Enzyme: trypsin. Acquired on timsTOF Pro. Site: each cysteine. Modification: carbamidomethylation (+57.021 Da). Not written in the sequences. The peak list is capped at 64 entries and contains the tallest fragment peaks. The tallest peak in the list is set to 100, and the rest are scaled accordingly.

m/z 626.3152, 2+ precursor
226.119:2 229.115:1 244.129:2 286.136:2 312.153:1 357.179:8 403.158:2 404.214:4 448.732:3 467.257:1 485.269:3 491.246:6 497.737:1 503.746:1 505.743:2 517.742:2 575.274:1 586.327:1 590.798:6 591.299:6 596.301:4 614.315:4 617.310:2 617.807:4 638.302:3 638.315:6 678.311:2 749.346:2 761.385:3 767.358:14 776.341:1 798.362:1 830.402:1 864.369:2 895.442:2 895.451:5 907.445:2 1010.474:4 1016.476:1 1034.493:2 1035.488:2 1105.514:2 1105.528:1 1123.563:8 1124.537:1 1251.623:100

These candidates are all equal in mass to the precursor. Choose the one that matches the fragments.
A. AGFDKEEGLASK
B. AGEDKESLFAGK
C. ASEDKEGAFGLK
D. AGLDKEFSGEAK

AGLDKEFSGEAK, choice D. Compare the matched b and y ions: 3 for A, 4 for B, 2 for C and 16 for D.

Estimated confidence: secure, 99%
Labelled peaks: 357.179 [b4], 404.214 [y4], 467.257 [b5-H2O], 485.269 [b5], 491.246 [y5], 505.743 [y9(2+)], 517.742 [b10(2+)], 590.798 [y11(2+)], 591.299 [y11(2+) isotope], 596.301 [b6-H2O], 614.315 [b6], 617.310 [p-H2O(2+)], 617.807 [p-NH3(2+)], 638.315 [y6], 749.346 [y7-H2O], 761.385 [b7], 767.358 [y7], 830.402 [b8-H2O], 895.451 [y8], 1010.474 [y9], 1016.476 [b10-H2O], 1034.493 [b10], 1035.488 [b10 isotope], 1105.514 [b11], 1123.563 [y10], 1251.623 [p]